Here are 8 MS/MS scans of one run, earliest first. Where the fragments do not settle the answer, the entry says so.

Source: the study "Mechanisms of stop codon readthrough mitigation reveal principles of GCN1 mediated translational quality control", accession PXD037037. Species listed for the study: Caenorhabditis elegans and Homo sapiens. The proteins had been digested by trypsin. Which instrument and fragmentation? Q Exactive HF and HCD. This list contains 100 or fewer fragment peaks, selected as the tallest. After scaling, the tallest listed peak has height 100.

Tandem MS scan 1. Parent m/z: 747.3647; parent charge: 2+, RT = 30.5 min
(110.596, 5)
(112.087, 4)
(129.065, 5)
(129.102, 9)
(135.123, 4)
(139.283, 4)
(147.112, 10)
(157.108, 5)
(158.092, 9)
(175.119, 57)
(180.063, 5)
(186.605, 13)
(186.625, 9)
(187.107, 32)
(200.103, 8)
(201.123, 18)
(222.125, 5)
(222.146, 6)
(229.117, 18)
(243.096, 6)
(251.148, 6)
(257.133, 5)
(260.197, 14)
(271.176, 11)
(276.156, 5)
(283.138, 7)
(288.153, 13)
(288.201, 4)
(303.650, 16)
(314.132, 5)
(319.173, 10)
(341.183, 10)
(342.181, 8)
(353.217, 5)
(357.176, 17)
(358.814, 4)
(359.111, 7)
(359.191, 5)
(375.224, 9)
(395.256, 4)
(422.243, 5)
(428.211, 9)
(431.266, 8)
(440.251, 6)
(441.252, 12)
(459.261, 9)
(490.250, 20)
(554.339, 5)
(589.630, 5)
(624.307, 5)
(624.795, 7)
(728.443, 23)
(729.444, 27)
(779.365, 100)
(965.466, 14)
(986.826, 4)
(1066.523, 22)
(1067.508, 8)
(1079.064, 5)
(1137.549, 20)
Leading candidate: VEQATK[+58.0055]PSFESGR
Probability: 0.75
Measured neutral mass: 1492.715 Da
What each peak is: imm. R-NH3 (112.087); y(1)-H2O (157.108); y(1)-NH3 (158.092); y(1) (175.119); internal QA (200.103); a(2) (201.123); b(2) (229.117); internal TK[+58.0055] (288.153); y(3) (319.173); internal ATK[+58.0055]-H2O (341.183); b(3) (357.176); internal ATK[+58.0055] (359.191); b(4) (428.211); y(11)-H2O^2+ (624.307); y(11)-NH3^2+ (624.795); y(7) (779.365); y(8) (965.466); y(9) (1066.523); y(10) (1137.549)

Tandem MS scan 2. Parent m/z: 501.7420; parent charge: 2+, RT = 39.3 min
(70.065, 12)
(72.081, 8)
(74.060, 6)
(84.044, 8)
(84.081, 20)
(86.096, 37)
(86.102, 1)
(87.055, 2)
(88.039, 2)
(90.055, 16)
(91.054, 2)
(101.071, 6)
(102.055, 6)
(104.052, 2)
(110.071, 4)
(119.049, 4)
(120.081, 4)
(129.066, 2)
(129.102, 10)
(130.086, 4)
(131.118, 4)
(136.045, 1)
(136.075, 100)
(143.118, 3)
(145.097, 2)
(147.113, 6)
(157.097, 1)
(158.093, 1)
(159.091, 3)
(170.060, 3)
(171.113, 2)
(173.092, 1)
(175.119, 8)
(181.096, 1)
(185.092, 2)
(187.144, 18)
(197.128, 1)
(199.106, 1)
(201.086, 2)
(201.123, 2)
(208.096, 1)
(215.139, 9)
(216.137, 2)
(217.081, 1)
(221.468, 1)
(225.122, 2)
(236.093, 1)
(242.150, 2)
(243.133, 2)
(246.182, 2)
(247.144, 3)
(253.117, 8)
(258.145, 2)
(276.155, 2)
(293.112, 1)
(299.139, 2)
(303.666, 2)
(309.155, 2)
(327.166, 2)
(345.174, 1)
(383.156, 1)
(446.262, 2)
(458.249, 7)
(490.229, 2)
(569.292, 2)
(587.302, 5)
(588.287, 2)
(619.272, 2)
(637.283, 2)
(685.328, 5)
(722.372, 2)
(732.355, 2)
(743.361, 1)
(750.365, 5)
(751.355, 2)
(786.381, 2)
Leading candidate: KSEIEYYA
Probability: 0.65
Measured neutral mass: 1001.469 Da
What each peak is: imm. E-H2O (84.044); imm. K-NH3 (84.081); imm. L/I (86.096); y(1) (90.055); imm. E (102.055); imm. Y (136.075); b(2)-NH3 (199.106); internal EI-CO (215.139); b(2) (216.137); internal SE (217.081); internal EI-H2O (225.122); internal EI (243.133); y(2) (253.117); internal EY (293.112); b(3)-H2O (327.166); b(3) (345.174); b(5)-H2O (569.292); b(5) (587.302); a(6) (722.372); b(6)-H2O (732.355); b(6) (750.365)

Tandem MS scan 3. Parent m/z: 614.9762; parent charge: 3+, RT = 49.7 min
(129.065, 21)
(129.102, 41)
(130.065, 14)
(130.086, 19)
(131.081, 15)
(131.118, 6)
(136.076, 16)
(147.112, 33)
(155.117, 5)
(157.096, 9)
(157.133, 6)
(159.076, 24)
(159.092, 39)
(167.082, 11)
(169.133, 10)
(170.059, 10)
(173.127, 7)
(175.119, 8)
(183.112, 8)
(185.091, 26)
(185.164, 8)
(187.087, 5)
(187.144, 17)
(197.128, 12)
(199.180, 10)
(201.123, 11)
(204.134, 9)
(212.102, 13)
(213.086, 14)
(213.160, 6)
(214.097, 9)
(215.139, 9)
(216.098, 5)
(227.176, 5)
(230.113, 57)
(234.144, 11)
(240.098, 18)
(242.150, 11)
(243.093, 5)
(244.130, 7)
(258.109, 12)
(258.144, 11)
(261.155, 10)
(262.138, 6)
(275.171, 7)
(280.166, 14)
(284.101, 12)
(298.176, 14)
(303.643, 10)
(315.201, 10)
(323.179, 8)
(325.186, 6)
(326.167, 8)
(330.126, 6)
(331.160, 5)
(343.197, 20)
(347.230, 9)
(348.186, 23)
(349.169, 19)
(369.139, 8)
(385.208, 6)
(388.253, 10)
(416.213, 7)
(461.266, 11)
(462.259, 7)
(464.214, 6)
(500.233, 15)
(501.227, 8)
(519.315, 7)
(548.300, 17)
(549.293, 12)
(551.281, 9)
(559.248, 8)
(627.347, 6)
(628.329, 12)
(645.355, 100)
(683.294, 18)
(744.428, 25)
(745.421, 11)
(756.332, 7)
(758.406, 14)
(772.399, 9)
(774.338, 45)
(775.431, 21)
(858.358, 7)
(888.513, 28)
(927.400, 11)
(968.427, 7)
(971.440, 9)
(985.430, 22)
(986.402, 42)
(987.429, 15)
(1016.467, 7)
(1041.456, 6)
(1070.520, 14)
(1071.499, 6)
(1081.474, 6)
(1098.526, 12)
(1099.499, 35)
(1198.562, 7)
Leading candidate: GASGTREDPN[+0.9840]LVPSISNK
Probability: 0.95
Monoisotopic mass: 1841.9119 Da; From protein: Cytochrome c oxidase subunit 5B, mitochondrial (COX5B, P10606); Protein positions: 69-86; Measured neutral mass: 1841.907 Da; Order not fixed by the main ion series: G1-A2, G4-D8, P9-N10
What each peak is: b(2) (129.065); y(1)-H2O (129.102); y(1)-NH3 (130.086); y(2)^2+ (131.081); y(1) (147.112); b(3) (216.098); y(2)-NH3 (244.130); y(2) (261.155); internal PSI-H2O (280.166); internal PSI (298.176); y(6)^2+ (323.179); y(3)-NH3 (331.160); y(3) (348.186); internal PSIS (385.208); y(4) (461.266); y(5) (548.300); y(6)-H2O (627.347); y(6)-NH3 (628.329); y(6) (645.355); y(7) (744.428); b(8)-H2O (756.332); b(8) (774.338); b(10) (986.402); a(11) (1071.499); b(11)-H2O (1081.474); b(11) (1099.499); b(12) (1198.562)

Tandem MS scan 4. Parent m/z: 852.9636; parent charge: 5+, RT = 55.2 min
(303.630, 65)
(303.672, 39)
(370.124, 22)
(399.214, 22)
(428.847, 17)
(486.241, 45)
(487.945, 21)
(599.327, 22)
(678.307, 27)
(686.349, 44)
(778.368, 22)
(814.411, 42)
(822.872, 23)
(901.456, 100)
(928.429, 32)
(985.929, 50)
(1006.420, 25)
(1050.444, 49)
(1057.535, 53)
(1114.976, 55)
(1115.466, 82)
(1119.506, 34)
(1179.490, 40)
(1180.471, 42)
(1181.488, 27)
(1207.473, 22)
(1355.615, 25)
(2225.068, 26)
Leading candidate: YNREGEQEIHVAQGEDDEEEEEEAEEEGVSGASLSSHR with an M+1 precursor
Probability: 0.90
Monoisotopic mass: 4258.7919 Da; From protein: Pericentriolar material 1 protein (PCM1, Q15154); Protein positions: 605-642; Measured neutral mass: 4259.782 Da (M+1 peak); Order not fixed by the main ion series: Y1-E8, H10-V11, A12-D16, E23-E27, G28-V29, G31-A32, S36-R38
What each peak is: y(3) (399.214); y(4) (486.241); y(5) (599.327); y(6) (686.349); y(8) (814.411); y(16)^2+ (822.872); y(9) (901.456); b(16)^2+ (928.429); b(17)^2+ (985.929); b(8) (1006.420); b(18)^2+ (1050.444); y(11) (1057.535); b(19)^2+ (1114.976); b(9) (1119.506); b(20)^2+ (1179.490); b(11) (1355.615)

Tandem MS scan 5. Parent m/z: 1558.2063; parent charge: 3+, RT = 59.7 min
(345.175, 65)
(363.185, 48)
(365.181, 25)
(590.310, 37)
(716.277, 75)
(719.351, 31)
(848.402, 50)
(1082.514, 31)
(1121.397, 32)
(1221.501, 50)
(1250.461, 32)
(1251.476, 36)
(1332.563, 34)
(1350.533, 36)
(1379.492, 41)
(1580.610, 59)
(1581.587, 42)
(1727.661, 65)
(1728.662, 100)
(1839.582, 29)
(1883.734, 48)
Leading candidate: GREEEDM[+15.9949]EEEEN[+0.9840]DDDDDDDDEEDGVFDDEDEEEENIESK with an M+2 precursor
Probability: 0.70
Other candidates: GREEEDM[+15.9949]EEEENDDDDDDDDEEDGVFDDEDEEEENIESK with an M+3 precursor (prob. 0.20)
Either deamidation, or the instrument picked a heavier isotope.
From protein: RNA-binding protein 28 (RBM28, Q9NW13); Protein positions: 222-260; Measured neutral mass: 4671.597 Da (M+2 peak)
What each peak is for the leading candidate: y(3)-H2O (345.175); y(3) (363.185); y(5) (590.310); b(6) (716.277); y(6) (719.351); y(7) (848.402); b(9) (1121.397); y(10) (1221.501); y(11) (1350.533); b(11) (1379.492); y(13) (1580.610); y(14) (1727.661); y(14) 13C (1728.662); b(15) (1839.582); y(16) (1883.734)

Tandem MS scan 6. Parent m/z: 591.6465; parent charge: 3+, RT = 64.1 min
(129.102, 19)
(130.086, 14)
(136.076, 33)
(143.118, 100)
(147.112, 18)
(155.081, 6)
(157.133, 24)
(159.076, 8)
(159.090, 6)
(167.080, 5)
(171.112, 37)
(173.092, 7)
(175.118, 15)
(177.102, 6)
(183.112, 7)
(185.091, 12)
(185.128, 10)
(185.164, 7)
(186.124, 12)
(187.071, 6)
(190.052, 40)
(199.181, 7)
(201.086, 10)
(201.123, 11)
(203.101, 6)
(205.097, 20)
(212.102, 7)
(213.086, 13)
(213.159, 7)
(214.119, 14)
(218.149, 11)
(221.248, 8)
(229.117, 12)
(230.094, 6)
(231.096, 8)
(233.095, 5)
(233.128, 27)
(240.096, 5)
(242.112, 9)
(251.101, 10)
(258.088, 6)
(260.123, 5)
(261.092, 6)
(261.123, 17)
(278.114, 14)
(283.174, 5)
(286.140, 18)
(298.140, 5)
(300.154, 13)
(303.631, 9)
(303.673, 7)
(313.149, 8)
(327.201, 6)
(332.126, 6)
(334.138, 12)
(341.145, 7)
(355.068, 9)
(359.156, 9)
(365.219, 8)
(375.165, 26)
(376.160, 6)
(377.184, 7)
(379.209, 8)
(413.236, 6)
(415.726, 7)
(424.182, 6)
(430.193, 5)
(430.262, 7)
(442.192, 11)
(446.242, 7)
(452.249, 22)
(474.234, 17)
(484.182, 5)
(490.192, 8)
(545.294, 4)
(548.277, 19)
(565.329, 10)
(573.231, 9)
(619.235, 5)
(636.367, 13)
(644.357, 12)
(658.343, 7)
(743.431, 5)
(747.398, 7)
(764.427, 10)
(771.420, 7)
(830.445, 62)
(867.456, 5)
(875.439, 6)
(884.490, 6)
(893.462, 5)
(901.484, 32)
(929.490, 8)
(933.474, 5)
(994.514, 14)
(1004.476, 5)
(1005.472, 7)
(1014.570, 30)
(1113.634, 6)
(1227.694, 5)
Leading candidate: GLDPYNVLAPK[+57.0215]GASGTR
Probability: 0.70
Measured neutral mass: 1771.918 Da
What each peak is: imm. Y (136.076); a(2) (143.118); b(2) (171.112); y(1) (175.118); b(3) (286.140); internal NVL (327.201); internal PYN (375.165); y(8)^2+ (415.726); y(5)-NH3 (474.234); internal DPYN (490.192); y(6) (548.277); y(8) (830.445); y(9) (901.484); y(10) (1014.570); y(11) (1113.634)

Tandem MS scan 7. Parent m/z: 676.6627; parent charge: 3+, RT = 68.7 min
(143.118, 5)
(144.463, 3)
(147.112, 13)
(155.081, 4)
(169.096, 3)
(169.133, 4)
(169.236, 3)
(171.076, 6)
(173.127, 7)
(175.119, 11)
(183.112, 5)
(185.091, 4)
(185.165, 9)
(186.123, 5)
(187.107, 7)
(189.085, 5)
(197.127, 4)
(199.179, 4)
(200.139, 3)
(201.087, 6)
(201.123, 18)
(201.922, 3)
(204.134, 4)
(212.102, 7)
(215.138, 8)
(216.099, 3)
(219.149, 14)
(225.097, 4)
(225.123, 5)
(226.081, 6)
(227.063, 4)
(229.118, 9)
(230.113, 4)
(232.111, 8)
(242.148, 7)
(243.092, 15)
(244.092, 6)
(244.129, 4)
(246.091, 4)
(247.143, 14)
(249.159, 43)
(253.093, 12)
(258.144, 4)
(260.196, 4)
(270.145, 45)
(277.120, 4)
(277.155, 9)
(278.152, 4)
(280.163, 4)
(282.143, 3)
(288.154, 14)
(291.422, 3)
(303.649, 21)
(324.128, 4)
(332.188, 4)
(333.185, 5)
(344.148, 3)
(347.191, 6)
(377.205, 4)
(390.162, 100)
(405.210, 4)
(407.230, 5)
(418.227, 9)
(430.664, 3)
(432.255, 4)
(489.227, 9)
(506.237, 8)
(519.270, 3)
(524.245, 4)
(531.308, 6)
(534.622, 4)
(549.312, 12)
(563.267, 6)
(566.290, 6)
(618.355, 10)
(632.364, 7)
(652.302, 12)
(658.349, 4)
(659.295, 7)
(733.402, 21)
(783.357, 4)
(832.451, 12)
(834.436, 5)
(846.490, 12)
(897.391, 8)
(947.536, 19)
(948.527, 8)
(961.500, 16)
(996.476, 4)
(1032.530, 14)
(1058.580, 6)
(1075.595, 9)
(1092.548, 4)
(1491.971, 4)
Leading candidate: DHASIQMNVAEVDK[+58.0055]VTGR
Probability: 0.75
Measured neutral mass: 2026.966 Da
What each peak is: y(1) (175.119); a(2) (225.097); b(2) (253.093); b(3) (324.128); y(3) (333.185); y(4) (432.255); b(5)-H2O (506.237); b(5) (524.245); y(5) (618.355); b(6) (652.302); y(7) (832.451); b(8) (897.391); y(8) (961.500); y(9) (1032.530)

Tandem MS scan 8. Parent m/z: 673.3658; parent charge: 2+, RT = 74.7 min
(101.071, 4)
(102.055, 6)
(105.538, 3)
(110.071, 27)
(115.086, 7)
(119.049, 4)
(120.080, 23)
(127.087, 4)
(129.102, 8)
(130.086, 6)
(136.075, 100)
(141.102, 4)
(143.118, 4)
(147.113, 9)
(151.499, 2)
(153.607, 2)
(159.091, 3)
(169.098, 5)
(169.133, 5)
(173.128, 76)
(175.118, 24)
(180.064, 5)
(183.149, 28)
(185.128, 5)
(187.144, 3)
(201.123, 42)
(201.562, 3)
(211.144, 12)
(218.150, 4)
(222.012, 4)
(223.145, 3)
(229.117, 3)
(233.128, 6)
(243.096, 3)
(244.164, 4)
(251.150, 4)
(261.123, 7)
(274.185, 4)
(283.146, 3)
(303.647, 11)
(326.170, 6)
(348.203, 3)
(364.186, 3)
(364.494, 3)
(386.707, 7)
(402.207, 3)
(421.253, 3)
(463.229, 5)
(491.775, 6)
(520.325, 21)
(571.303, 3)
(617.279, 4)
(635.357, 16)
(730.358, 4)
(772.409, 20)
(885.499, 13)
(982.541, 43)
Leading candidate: SIYPLHDVFVR
Probability: 0.99
Monoisotopic mass: 1344.7190 Da; From protein: Small ribosomal subunit protein eS1 (RPS3A, P61247); Protein positions: 203-213; Measured neutral mass: 1344.717 Da; Order not fixed by the main ion series: S1-I2
What each peak is: imm. H (110.071); imm. F (120.080); imm. Y (136.075); a(2) (173.128); y(1) (175.118); internal PL-CO (183.149); b(2) (201.123); internal PL (211.144); internal YP-CO (233.128); internal LH (251.150); internal YP (261.123); y(2) (274.185); internal PLH (348.203); b(3) (364.186); y(6)^2+ (386.707); y(3) (421.253); internal PLHD (463.229); y(8)^2+ (491.775); y(4) (520.325); y(5) (635.357); y(6) (772.409); y(7) (885.499); y(8) (982.541)